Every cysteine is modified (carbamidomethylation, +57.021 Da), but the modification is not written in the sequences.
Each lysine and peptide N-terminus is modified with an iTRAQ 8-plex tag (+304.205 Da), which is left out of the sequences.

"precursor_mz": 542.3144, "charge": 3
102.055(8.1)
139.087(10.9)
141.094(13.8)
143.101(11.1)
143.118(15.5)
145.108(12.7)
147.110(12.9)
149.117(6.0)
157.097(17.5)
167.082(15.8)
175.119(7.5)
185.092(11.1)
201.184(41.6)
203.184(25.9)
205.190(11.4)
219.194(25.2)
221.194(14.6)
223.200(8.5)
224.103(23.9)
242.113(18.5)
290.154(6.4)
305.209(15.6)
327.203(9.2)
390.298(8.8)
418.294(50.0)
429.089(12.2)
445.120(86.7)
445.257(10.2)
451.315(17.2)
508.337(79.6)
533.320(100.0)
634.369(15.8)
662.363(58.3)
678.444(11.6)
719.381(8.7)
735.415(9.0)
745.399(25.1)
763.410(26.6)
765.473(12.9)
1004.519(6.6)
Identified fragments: y1 +K (451.315); y2 +G (508.337); y4 +GI (678.444); y5 +S (765.473); b1 +L (418.294); b2 +D (533.320); b3 +E (662.363); b4 +T (763.410); b7 +PSG (1004.519); b4-H2O (745.399); a1 (390.298); a3 (634.369); a4 (735.415); PS-CO internal (157.097); PS-H2O internal (167.082); PS internal (185.092); PSG-H2O internal (224.103); PSG internal (242.113); imm E (102.055); intact tag (305.209)
ID: LDETPSGIGK
ID confidence: 0.99
PTMs: only the fixed ones
Theoretical neutral mass: 1623.9293 Da
Error: -4.9 ppm
Backbone bonds with an ion: 9 of 9
Neutral mass: 1623.921 Da
Order taken from the database: none

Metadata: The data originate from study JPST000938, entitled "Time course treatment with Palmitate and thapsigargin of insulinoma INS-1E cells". Sample species: Rattus rattus. The sample: material: INS-1E insulinoma cells; strain: INS-1E. Proteolysis: trypsin. The instrument in this experiment was LTQ Orbitrap Velos; ions were fragmented by HCD.